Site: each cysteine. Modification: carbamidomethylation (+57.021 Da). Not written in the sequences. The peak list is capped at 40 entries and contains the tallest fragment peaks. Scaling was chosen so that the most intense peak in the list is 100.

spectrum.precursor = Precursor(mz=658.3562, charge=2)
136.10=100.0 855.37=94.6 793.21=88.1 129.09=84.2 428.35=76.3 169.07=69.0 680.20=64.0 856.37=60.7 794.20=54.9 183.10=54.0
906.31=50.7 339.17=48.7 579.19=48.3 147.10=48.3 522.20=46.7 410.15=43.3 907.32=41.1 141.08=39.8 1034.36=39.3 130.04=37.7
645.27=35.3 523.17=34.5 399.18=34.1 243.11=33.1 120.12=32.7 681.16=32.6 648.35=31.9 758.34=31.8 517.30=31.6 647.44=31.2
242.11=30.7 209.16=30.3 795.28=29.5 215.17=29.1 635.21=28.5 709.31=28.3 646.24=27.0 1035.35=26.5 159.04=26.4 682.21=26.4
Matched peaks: 147.10 is y1 +K, 522.20 is y5, 579.19 is y6 +G, 680.20 is y7 +T, 793.21 is y8 +I, 906.31 is y9 +I, 1034.36 is y10 +Q, 169.07 is b2 +AP, 410.15 is b4 +IQ, 129.09 is y1-H2O, 141.08 is a2, 709.31 is a7, 681.16 is y7 isotope, 794.20 is y8 isotope, 1035.35 is y10 isotope
Ranked matches:
  APIQIITGSAGCK [near certain, 99%]
Modified residues: only the fixed ones
Calculated monoisotopic mass: 1314.6966 Da
Error: +1.0 ppm
Intensity explained: 42%
Backbone bonds with an ion: 8 of 12
Source protein: Purple acid phosphatase (Dmel\CG1637, Q9VZ58)
Protein positions: 373-385
Organism: Drosophila melanogaster
Measured neutral mass: 1314.698 Da
Order taken from the database: A1-P2, S9-C12

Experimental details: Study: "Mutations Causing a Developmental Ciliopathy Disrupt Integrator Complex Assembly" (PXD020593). Species in the dataset: Drosophila melanogaster and Homo sapiens. Digest: trypsin. What were the spectra measured on? Orbitrap Fusion. Expect fragment mass errors of up to 0.5 m/z.